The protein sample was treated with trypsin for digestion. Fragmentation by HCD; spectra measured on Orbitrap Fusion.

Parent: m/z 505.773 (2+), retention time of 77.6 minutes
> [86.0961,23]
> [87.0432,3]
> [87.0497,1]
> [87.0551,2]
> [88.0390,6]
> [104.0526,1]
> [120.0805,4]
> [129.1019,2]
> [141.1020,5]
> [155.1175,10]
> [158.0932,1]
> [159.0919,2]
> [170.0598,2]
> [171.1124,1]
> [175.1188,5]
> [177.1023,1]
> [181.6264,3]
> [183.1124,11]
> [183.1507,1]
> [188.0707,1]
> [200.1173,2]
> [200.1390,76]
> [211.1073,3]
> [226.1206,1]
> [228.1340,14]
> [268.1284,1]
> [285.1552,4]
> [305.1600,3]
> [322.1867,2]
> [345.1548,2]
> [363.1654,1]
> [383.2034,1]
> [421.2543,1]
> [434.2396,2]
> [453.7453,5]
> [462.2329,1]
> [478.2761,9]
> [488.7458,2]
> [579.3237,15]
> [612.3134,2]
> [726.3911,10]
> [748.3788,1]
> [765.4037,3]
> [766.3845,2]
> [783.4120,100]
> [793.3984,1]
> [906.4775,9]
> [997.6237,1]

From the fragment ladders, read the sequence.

Charge 2+ and m/z 505.773 put the neutral mass of the precursor at 1009.531 Da.

The y ions, taken from the C-terminus, build up from water plus a proton (19.018):
y1 175.1188: +156.1010 = R
y2 322.1867: +147.0679 = F
y3 421.2543: +99.0676 = V
y4 478.2761: +57.0218 = G
y5 579.3237: +101.0476 = T
y6 726.3911: +147.0674 = F
y7 783.4120: +57.0209 = G
Difference between MH+ and the last y ion: 227.13 = a gap that fits A + R, or L/I + N, or Q + V (order open)

The b ions, taken from the N-terminus, build up from a proton (1.007):
b2 228.1340: +227.1267 = a gap that fits A + R, or L/I + N, or Q + V (order open)
b3 285.1552: +57.0212 = G

The steps fix [gap 227.1267]GFTGVFR, where a mass stands for residues that they leave open.

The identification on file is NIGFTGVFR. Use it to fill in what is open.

NI accounts for the 227.1267 gap (calc. 227.127).
Its calculated mass is 1009.535 Da, and the precursor gives 1009.531.

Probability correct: 99%
Peak labels:
y1+	175.1188
y2+	322.1867
y3+	421.2543
y4+	478.2761
y5+	579.3237
y6+	726.3911
y7+	783.4120
b2+	228.1340
b3+	285.1552
y1-NH3+	158.0932
y2-NH3+	305.1600
y7-H2O+	765.4037
y7-NH3+	766.3845
y7-H2O++	383.2034
b2-NH3+	211.1073
b3-NH3+	268.1284
a1+	87.0551
a2+	200.1390
int(IG)	171.1124
int(GFTG)	363.1654
L/I immonium	86.0961
F immonium	120.0805